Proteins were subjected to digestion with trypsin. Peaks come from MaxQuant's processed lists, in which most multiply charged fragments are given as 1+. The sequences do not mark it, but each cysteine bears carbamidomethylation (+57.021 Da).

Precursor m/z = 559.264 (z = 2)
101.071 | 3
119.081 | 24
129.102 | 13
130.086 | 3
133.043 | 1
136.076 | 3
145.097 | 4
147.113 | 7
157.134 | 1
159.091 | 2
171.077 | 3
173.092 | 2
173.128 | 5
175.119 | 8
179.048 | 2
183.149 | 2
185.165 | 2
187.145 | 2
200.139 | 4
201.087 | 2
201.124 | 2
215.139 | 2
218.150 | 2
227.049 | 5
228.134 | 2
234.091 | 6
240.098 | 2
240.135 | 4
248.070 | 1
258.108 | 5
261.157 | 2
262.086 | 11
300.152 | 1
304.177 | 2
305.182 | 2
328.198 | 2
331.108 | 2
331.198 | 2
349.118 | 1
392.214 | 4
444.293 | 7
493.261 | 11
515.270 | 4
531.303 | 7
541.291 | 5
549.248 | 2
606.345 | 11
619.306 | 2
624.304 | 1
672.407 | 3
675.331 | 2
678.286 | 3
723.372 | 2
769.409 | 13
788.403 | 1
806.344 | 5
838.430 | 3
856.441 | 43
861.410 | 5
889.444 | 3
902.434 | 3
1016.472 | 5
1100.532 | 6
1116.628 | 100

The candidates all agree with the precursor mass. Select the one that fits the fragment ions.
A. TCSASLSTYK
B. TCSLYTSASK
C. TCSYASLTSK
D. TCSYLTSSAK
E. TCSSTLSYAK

Answer: D, TCSYLTSSAK.

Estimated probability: 99%
Ion assignments: y1-18 129.10; y1-17 130.09; Imm-C(cam) 133.04; Imm-Y 136.08; y1 147.11; y2-18 200.14; y2-17 201.12; y2 218.15; a2 234.09; b2 262.09; y3 305.18; b3-18 331.11; b3 349.12; y4 392.21; y5 493.26; y6 606.35; y7 769.41; y8-18 838.43; y8 856.44; y9 1016.47